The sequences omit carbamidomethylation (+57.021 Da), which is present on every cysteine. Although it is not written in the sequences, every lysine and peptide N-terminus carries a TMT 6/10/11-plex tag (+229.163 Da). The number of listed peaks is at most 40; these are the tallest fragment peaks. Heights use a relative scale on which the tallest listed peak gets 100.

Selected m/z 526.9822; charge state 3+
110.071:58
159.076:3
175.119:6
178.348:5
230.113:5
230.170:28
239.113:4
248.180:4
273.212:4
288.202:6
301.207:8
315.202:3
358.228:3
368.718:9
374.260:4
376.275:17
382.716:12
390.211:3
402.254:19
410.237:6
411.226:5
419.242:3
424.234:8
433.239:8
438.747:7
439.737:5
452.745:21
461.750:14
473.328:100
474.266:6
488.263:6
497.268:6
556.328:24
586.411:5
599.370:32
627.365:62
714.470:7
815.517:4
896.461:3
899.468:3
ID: ATPGAHTGAIPK
Estimated confidence: very high, 99%
Modified residues: only the fixed ones
Precursor mass error: -3.0 ppm
Source protein: Armadillo repeat-containing X-linked protein 2 (ARMCX2, Q7L311)
Organism: Homo sapiens
Measured neutral mass: 1577.925 Da
Fragment ions: {"376.275": "y1", "473.328": "y2", "586.411": "y3", "714.470": "y5", "815.517": "y6", "301.207": "b1", "402.254": "b2", "556.328": "b4", "627.365": "b5", "382.716": "b6²⁺", "433.239": "b7²⁺", "461.750": "b8²⁺", "497.268": "b9²⁺", "424.234": "b7-H2O²⁺", "452.745": "b8-H2O²⁺", "488.263": "b9-H2O²⁺", "273.212": "a1", "374.260": "a2", "599.370": "a5", "159.076": "internal TG", "230.113": "internal TGA", "239.113": "internal HT", "110.071": "Imm-H", "230.170": "cleaved tag"}

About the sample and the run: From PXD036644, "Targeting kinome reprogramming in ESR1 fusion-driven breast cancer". Organisms in this study: Homo sapiens and Mus musculus. Conditions of this sample: material: patient-derived xenograft tumor; clinical group: ER-positive breast cancer; fraction: 04. The protease used was trypsin. Instrument: LTQ Orbitrap; fragmentation: HCD.